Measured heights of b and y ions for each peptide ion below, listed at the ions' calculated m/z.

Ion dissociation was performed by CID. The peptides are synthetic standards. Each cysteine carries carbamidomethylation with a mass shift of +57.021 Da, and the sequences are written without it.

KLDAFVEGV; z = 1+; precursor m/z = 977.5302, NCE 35
<peaks>
304.150 [4] <y(3)+>
357.213 [67] <b(3)+>
403.219 [19] <y(4)+>
428.250 [59] <b(4)+>
550.287 [16] <y(5)+>
575.319 [304] <b(5)+>
621.324 [45] <y(6)+>
674.387 [835] <b(6)+>
736.351 [11] <y(7)+>
803.430 [1000] <b(7)+>
849.435 [44] <y(8)+>
860.451 [348] <b(8)+>
</peaks>

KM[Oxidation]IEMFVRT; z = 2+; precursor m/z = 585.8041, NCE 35
<peaks>
276.138 [188] <b(2)+>
276.167 [188] <y(2)+>
325.156 [41] <b(5)++>
327.176 [11] <y(5)++>
375.235 [98] <y(3)+>
389.222 [48] <b(3)+>
448.224 [22] <b(7)++>
448.239 [22] <y(7)++>
518.264 [103] <b(4)+>
521.757 [124] <y(8)++>
522.303 [307] <y(4)+>
526.275 [473] <b(8)++>
649.305 [39] <b(5)+>
653.344 [406] <y(5)+>
782.387 [479] <y(6)+>
796.373 [65] <b(6)+>
895.442 [1000] <b(7)+>
895.471 [1000] <y(7)+>
1042.506 [892] <y(8)+>
1051.543 [8] <b(8)+>
</peaks>

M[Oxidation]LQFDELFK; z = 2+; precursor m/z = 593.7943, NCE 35
<peaks>
261.127 [279] <b(2)+>
294.181 [134] <y(2)+>
326.171 [11] <y(5)++>
389.185 [398] <b(3)+>
407.265 [108] <y(3)+>
463.735 [44] <y(7)++>
520.277 [17] <y(8)++>
536.254 [310] <b(4)+>
536.308 [310] <y(4)+>
651.281 [386] <b(5)+>
651.335 [386] <y(5)+>
780.323 [50] <b(6)+>
798.403 [1000] <y(6)+>
893.407 [91] <b(7)+>
926.462 [988] <y(7)+>
1039.546 [60] <y(8)+>
1040.476 [138] <b(8)+>
</peaks>